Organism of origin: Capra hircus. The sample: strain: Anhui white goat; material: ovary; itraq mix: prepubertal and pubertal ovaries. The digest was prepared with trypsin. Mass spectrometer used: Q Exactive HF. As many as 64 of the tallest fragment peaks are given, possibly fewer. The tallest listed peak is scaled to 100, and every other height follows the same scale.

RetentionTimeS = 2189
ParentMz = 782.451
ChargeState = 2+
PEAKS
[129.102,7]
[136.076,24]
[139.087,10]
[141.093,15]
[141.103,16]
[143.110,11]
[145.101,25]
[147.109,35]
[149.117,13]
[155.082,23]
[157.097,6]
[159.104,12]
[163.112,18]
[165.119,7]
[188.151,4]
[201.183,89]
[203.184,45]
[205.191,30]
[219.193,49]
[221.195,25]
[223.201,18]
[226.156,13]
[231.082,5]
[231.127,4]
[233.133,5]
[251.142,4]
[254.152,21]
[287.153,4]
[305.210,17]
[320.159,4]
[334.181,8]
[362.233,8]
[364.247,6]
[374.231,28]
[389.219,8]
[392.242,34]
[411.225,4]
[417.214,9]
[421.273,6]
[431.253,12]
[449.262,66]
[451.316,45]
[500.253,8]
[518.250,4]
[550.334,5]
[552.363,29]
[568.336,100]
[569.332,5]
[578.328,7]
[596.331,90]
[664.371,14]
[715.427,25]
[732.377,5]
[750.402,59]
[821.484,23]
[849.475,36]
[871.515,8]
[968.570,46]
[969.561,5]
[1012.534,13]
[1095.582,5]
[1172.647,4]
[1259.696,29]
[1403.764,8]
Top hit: (itraq8)-SGFPGVYTK(itraq8)
Posterior probability: 99%
Not ruled out: nothing close
Modifications: an iTRAQ 8-plex tag on the N-terminus and an iTRAQ 8-plex tag on K9
Chemical formula: C59[13C]14H114N16[15N]2O19
Theoretical neutral mass: 1562.8918 Da
Bond coverage: 8 of 8
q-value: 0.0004
Residues whose order the peaks leave open: none
Marked peaks: 129.102 int GV-CO; 136.076 imm. Y; 155.082 int PG; 157.097 int GV; 305.210 intact tag; 320.159 int GVY; 364.247 a1; 392.242 b1; 417.214 int PGVY; 421.273 a2; 431.253 b2-H2O; 449.262 b2; 451.316 y1; 552.363 y2; 568.336 a3; 578.328 b3-H2O; 596.331 b3; 715.427 y3; 750.402 b5; 849.475 b6; 871.515 y5; 968.570 y6; 1012.534 b7; 1095.582 b8-H2O; 1172.647 y8